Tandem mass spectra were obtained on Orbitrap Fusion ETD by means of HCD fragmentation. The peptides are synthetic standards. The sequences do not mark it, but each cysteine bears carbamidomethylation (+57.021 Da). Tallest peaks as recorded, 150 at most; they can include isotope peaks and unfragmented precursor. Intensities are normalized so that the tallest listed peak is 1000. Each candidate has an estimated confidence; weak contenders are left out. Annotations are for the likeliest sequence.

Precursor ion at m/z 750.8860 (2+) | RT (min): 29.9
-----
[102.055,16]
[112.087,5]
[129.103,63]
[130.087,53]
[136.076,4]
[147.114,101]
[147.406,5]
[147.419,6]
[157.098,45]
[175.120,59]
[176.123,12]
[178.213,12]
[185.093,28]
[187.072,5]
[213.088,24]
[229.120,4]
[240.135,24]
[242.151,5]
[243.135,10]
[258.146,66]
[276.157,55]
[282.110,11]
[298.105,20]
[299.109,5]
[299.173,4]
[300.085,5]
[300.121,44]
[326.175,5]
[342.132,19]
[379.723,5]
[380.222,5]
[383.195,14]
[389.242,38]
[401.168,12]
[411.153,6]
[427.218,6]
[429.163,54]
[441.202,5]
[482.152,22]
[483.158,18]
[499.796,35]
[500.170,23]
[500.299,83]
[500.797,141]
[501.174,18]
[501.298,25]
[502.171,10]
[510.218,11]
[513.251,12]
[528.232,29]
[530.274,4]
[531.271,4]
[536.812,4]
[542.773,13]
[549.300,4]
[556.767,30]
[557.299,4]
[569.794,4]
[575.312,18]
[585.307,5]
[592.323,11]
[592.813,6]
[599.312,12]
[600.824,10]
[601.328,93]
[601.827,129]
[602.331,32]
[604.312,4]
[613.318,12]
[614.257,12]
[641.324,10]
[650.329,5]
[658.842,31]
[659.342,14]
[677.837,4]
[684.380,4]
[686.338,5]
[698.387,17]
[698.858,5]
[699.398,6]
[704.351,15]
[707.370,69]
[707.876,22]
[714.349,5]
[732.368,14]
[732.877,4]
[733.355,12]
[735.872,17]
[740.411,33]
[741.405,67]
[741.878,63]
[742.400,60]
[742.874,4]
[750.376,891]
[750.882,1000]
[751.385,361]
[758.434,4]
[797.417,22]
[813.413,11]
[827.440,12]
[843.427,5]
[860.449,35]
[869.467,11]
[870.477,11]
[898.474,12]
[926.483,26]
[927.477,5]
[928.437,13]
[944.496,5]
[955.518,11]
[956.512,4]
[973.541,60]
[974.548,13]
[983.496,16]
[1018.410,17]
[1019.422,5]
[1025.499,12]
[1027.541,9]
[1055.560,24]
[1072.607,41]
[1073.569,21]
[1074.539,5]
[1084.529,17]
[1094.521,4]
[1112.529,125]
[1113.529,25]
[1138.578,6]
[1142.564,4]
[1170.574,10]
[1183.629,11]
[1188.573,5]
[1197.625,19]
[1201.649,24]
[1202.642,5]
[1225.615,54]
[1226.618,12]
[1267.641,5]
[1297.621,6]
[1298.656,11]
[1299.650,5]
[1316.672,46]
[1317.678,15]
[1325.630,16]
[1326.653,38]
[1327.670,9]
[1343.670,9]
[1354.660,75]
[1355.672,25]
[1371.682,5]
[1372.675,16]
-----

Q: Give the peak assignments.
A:
ion	m/z
Imm-E	102.06
Imm-R-NH3	112.09
y_1-H2O	129.10
y_1-NH3	130.09
y_1	147.11
a_2	157.10
b_2	185.09
internal EG	187.07
internal PD	213.09
internal EV	229.12
internal EL	243.14
y_2-H2O	258.15
y_2	276.16
b_3-H2O	282.11
b_3	300.12
internal PDE	342.13
y_3	389.24
a_4	401.17
b_4-H2O	411.15
b_4	429.16
internal PDEV	441.20
b_5-H2O	510.22
b_5	528.23
y_9 2+	536.81
b_10 2+	556.77
y_5-H2O	557.30
y_5	575.31
y_10-H2O 2+	592.32
y_10-NH3 2+	592.81
y_10 2+	601.33
y_10 2+ 13C	601.83
y_10 2+ 13C2	602.33
b_11-H2O 2+	604.31
b_11 2+	613.32
b_6	641.32
y_11-NH3 2+	650.33
y_11 2+	658.84
y_11 2+ 13C	659.34
b_12 2+	677.84
y_6-H2O	686.34
y_12-NH3 2+	698.86
y_6	704.35
y_12 2+	707.37
y_12 2+ 13C	707.88
p-H2O 2+	741.88
p 2+	750.88
p 2+ 13C	751.39
b_7	797.42
y_7-NH3	843.43
y_7	860.45
y_8-H2O	955.52
y_8-H2O 13C	956.51
y_8	973.54
y_8 13C	974.55
b_9	983.50
y_9	1072.61
a_10	1084.53
b_10-H2O	1094.52
b_10	1112.53
b_10 13C	1113.53
y_10-H2O	1183.63
a_11	1197.63
y_10	1201.65
y_10 13C	1202.64
b_11	1225.62
b_11 13C	1226.62
y_11-H2O	1298.66
y_11-H2O 13C	1299.65
y_11	1316.67
y_11 13C	1317.68
a_12	1326.65
a_12 13C	1327.67
b_12	1354.66
b_12 13C	1355.67

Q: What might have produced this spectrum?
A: SPDEVLREGELEK
Conf.: secure